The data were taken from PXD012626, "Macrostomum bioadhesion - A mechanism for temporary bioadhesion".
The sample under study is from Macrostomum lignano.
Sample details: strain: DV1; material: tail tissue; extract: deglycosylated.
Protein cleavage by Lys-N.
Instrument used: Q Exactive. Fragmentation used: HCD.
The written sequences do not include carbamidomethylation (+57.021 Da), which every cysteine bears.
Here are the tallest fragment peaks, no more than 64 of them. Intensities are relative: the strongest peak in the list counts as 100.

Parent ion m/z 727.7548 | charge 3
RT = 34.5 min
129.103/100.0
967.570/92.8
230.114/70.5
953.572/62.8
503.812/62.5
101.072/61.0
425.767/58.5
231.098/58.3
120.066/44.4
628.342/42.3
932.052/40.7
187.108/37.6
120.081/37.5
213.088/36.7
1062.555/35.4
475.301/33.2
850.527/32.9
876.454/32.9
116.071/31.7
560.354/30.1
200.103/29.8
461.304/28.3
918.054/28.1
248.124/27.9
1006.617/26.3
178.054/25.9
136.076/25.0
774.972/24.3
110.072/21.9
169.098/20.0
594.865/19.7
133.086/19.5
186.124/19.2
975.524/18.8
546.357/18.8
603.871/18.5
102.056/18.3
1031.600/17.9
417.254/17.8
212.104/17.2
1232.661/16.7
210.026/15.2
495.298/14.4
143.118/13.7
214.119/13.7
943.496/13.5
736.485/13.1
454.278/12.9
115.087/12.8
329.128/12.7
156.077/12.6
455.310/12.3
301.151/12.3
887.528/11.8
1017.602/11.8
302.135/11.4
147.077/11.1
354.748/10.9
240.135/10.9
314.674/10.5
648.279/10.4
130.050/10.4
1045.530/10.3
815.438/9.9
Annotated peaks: [(120.066, "y1 +T"), (248.124, "y2 +Q"), (876.454, "y9"), (975.524, "y10 +V"), (1062.555, "y11 +S"), (1232.661, "y13 +GL"), (186.124, "b2 +KG"), (455.310, "b4 +IR"), (736.485, "b7 +PAI"), (850.527, "b8 +N"), (425.767, "b8 2+"), (475.301, "b9 2+ +V"), (1006.617, "b10 +G"), (503.812, "b10 2+"), (560.354, "b11 2+ +L"), (603.871, "b12 2+ +S"), (774.972, "b15 2+ +VSR"), (932.052, "b19 2+"), (967.570, "b20 2+ +A"), (1031.600, "b21 2+ +Q"), (102.056, "y1-H2O"), (230.114, "y2-H2O"), (231.098, "y2-NH3"), (301.151, "y3-H2O"), (302.135, "y3-NH3"), (1045.530, "y11-NH3"), (169.098, "b2-NH3"), (417.254, "b8-NH3 2+"), (495.298, "b10-NH3 2+"), (594.865, "b12-H2O 2+"), (887.528, "b18-H2O 2+"), (187.108, "int. SV"), (200.103, "int. AQ"), (214.119, "int. NV"), (101.072, "imm Q")]
Rank 1: KGIRPAINVGLSVSRVGSAAQT - 99%
PTMs: none
Molecular formula: C93H165N31O29
Monoisotopic mass: 2180.2389 Da
Precursor mass error: +1.7 ppm
Share of listed intensity explained: 61%
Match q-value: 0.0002
Neutral mass: 2180.243 Da
Stretches of unproven order: K1-G2, I3-R4, P5-I7, S14-R15, V16-A19